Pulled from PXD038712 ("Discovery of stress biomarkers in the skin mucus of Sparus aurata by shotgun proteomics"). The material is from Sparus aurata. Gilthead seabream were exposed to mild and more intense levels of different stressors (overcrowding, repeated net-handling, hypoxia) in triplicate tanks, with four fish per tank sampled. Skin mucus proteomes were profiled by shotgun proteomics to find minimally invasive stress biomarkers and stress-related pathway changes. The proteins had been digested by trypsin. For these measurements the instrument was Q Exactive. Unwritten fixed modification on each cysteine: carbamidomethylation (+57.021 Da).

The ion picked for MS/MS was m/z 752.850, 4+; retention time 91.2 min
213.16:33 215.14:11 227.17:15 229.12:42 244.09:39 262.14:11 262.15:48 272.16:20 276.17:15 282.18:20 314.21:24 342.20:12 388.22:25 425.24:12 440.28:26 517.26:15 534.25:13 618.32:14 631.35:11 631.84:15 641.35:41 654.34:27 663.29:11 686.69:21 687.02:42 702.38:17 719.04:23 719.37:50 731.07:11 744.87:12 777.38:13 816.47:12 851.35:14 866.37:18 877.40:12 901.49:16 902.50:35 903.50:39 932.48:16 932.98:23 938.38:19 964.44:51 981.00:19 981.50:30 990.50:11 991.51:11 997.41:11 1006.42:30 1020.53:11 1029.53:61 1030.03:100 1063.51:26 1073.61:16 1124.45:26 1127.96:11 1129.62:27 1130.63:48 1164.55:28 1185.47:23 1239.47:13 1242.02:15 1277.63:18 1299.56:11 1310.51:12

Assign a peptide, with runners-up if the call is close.
LVSLLLDDQPHTQHTADGESGMEEETR
Assignment confidence: confident
Next best: none in contention

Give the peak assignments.
213.16 (b2), 276.17 (y2), 282.18 (b3-H2O), 534.25 (y4), 663.29 (y5), 851.35 (y7), 938.38 (y8), 997.41 (y18-H2O++), 1006.42 (y18++), 1124.45 (y10), 1127.96 (y20++), 1164.55 (b22-H2O++), 1185.47 (y21++), 1239.47 (y11), 1242.02 (y22++), 1310.51 (y12)

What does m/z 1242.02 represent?
The identity of the m/z 1242.02 peak is y22++: the last 22 residues (LDDQPHTQHTADGESGMEEETR), charge 2+.

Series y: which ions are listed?
y2, y4, y5, y7, y8, y10, y11, y12, y18, y20, y21 and y22.